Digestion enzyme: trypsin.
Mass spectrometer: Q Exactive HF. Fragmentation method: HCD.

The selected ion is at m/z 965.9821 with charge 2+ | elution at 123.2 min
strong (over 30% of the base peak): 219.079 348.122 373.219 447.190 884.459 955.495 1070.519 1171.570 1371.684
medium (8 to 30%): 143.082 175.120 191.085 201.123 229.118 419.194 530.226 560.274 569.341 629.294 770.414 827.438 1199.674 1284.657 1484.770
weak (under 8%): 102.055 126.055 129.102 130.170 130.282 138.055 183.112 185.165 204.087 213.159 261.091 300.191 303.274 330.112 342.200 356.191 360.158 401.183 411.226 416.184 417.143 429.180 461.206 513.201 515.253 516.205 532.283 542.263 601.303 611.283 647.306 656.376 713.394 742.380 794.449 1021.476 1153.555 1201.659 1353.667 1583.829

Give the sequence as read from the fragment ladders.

At charge 2+, a precursor m/z of 965.9821 gives a neutral mass of 1929.950 Da.

The y-ion series, read from the C-terminus, with a start of 19.018 (water plus a proton):
y1 175.120: +156.102 = R
y3 373.219: +198.099 = a gap that fits P + T (order open)
y5 569.341: +196.122 = a gap that fits P + V (order open)
y6 656.376: +87.035 = S
y7 713.394: +57.018 = G
y8 770.414: +57.020 = G
y9 827.438: +57.024 = G
y10 884.459: +57.021 = G
y11 955.495: +71.036 = A
y12 1070.519: +115.024 = D
y13 1171.570: +101.051 = T
y14 1284.657: +113.087 = L/I
y15 1371.684: +87.027 = S
y16 1484.770: +113.086 = L/I
y17 1583.829: +99.059 = V
Spacing between the final y ion and MH+: 347.13 = a stretch that the mass alone does not identify

The b ladder begins at 1.007 (a proton) and is read from the N-terminus:
b2 219.079: +218.072 = a gap that fits A + M(+15.99), or M + S (order open)
b3 348.122: +129.043 = E
b4 447.190: +99.068 = V
b5 560.274: +113.084 = L/I
b6 647.306: +87.032 = S

That gives <gap 218.072>EVLSLTDAGGGGS<gap 196.122><gap 198.099>R; these steps do not settle the rest. Any L could be I.

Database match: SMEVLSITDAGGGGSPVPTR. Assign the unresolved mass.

- SM: calculated 218.073, observed 218.072
- PV: calculated 196.121, observed 196.122
- PT: calculated 198.100, observed 198.099
Calculated mass 1929.947 Da; observed 1929.950 Da.

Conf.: 99%
Labelled peaks: 1171.570 = y13; 348.122 = b3; 373.219 = y3; 1371.684 = y15; 884.459 = y10; 955.495 = y11; 447.190 = b4; 1070.519 = y12; 219.079 = b2; 1284.657 = y14; 629.294 = b6-H2O; 1484.770 = y16; 569.341 = y5; 191.085 = a2; 560.274 = b5; 827.438 = y9; 419.194 = a4; 229.118 = internal EV; 770.414 = y8; 175.120 = y1; 201.123 = internal LS; 360.158 = internal MEV; 647.306 = b6; 429.180 = b4-H2O; 742.380 = b7-H2O; 532.283 = a5; 656.376 = y6; 542.263 = b5-H2O; 713.394 = y7; 261.091 = internal ME; 356.191 = y3-NH3; 1583.829 = y17; 330.112 = b3-H2O; 300.191 = internal VLS; 213.159 = internal VL; 1153.555 = y13-H2O; 183.112 = internal LS-H2O; 342.200 = internal EVL; 102.055 = imm E; 1353.667 = y15-H2O; 185.165 = internal VL-CO